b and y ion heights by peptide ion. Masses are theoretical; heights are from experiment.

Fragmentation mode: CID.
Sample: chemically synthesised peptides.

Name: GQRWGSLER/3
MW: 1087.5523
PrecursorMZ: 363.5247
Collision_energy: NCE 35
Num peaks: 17
175.119 3 y1
186.087 16 b2
209.126 10 y3++
252.642 13 y4++
264.638 16 b4++
293.148 16 b5++
304.162 42 y2
336.664 19 b6++
342.188 6 b3
393.206 10 b7++
417.246 42 y3
452.243 100 y7++
504.278 23 y4
528.268 6 b4
561.299 16 y5
585.289 10 b5
672.321 3 b6

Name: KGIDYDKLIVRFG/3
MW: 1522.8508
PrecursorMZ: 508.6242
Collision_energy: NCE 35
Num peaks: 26
223.108 1 y2
296.184 2 y5++
299.208 2 b3
352.726 9 y6++
379.209 6 y3
410.714 2 b7++
414.235 14 b4
416.774 18 y7++
467.256 21 b8++
474.287 10 y8++
478.277 62 y4
523.798 8 b9++
555.819 40 y9++
573.332 2 b10++
577.298 4 b5
591.361 62 y5
613.332 7 y10++
651.382 5 b11++
669.874 5 y11++
692.325 15 b6
698.385 100 y12++
704.445 29 y6
724.917 3 b12++
820.420 18 b7
832.540 2 y7
933.504 1 b8

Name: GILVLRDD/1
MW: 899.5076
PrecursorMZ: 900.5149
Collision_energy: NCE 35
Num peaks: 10
284.197 6 b3
383.265 8 b4
405.173 2 y3
496.349 5 b5
518.257 2 y4
617.325 5 y5
652.450 32 b6
730.409 5 y6
767.477 100 b7
843.493 3 y7

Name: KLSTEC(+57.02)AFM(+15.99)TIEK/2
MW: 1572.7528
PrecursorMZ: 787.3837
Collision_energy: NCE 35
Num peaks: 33
242.186 11 b2
276.155 22 y2
329.218 11 b3
360.173 2 b6++
389.239 13 y3
395.692 4 b7++
428.218 2 y7++
430.266 9 b4
469.226 7 b8++
490.287 35 y4
508.233 4 y8++
542.744 13 b9++
559.309 35 b5
572.754 4 y9++
593.268 7 b10++
623.278 11 y10++
637.323 30 y5
666.794 9 y11++
714.331 17 b12++
719.339 20 b6
723.336 70 y12++
790.376 2 b7
855.428 46 y7
937.445 26 b8
1015.459 78 y8
1084.480 22 b9
1144.501 41 y9
1185.528 26 b10
1245.549 30 y10
1298.612 48 b11
1332.581 100 y11
1427.655 28 b12
1445.665 52 y12

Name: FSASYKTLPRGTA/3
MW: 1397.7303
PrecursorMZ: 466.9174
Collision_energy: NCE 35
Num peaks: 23
235.108 16 b2
251.143 7 y5++
307.685 1 y6++
342.671 2 b6++
358.208 1 y7++
393.177 3 b4
404.225 2 y4
422.256 4 y8++
449.737 17 b8++
501.278 58 y5
503.788 7 y9++
547.304 15 y10++
556.240 4 b5
576.314 1 b10++
582.822 100 y11++
604.825 2 b11++
614.362 3 y6
626.338 89 y12++
655.349 4 b12++
684.335 4 b6
715.410 5 y7
785.383 4 b7
898.467 1 b8

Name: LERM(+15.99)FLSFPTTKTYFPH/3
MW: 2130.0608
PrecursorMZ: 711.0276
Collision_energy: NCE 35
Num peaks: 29
253.130 21 y2
399.235 6 b3
400.198 9 y3
447.231 6 b7++
497.753 6 y8++
520.765 3 b8++
546.270 64 b4
563.261 9 y4
569.292 6 b9++
619.816 21 y10++
663.330 9 y11++
664.309 36 y5
670.339 6 b11++
693.339 33 b5
734.387 6 b12++
784.911 9 b13++
792.404 15 y6
793.406 12 y13++
806.423 21 b6
866.924 21 y14++
893.452 45 y7
939.977 70 b15++
944.974 3 y15++
988.503 33 b16++
994.499 18 y8
1040.523 100 b8
1091.552 52 y9
1238.620 9 y10
1339.672 6 b11

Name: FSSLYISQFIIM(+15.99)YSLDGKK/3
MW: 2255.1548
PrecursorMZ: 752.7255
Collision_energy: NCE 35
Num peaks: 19
235.108 3 b2
322.140 1 b3
332.229 1 y3
435.224 2 b4
535.781 2 y9++
560.340 2 y5
598.287 3 b5
647.372 4 y6
665.857 2 y11++
711.371 3 b6
729.887 7 y12++
773.403 34 y13++
798.403 3 b7
829.945 62 y14++
911.476 100 y15++
957.471 1 y8
968.018 23 y16++
1011.534 91 y17++
1055.532 18 b18++

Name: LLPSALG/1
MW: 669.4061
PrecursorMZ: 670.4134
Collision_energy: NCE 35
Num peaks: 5
411.260 2 b4
444.245 100 y5
482.297 26 b5
557.329 2 y6
595.381 84 b6